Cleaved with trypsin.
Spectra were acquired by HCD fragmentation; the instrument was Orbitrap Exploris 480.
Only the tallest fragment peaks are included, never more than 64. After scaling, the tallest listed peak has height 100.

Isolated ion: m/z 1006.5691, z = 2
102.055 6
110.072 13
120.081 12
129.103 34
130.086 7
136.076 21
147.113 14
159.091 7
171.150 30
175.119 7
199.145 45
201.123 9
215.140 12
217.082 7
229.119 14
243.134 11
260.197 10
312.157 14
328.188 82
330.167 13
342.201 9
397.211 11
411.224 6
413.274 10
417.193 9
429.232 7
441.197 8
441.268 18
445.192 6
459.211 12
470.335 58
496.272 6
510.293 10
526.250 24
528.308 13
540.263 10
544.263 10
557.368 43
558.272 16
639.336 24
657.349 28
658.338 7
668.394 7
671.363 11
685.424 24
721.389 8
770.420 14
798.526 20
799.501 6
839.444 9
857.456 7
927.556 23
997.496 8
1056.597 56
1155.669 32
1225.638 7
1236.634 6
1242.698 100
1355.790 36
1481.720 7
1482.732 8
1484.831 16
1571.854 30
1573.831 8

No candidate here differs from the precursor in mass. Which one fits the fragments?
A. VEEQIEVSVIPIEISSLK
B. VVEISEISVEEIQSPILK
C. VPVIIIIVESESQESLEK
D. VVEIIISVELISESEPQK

VVEISEISVEEIQSPILK, candidate B. b and y ions that find a matching peak: 3 for A, 19 for B, 1 for C and 5 for D.

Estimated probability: 0.99
Assigned peaks: y11 = 1242.698, b3 = 328.188, y4 = 470.335, y9 = 1056.597, b2 = 199.145, y5 = 557.368, y12 = 1355.790, y1-H2O = 129.103, y10 = 1155.669, y14 = 1571.854, a2 = 171.150, b6 = 657.349, b6-H2O = 639.336, y6 = 685.424, y8 = 927.556, b4 = 441.268, y13 = 1484.831, y1 = 147.113, b7 = 770.420, internal VE = 229.119, internal EIS-H2O = 312.157, internal EIS = 330.167, b5 = 528.308, internal EI-CO = 215.140, internal EISE = 459.211, internal EI = 243.134, b5-H2O = 510.293, y2 = 260.197, a4 = 413.274, internal VEI = 342.201, internal IS = 201.123, b8-H2O = 839.444, b8 = 857.456, y6-NH3 = 668.394, internal SE = 217.082, y1-NH3 = 130.086, internal SVEE = 445.192, immonium E = 102.055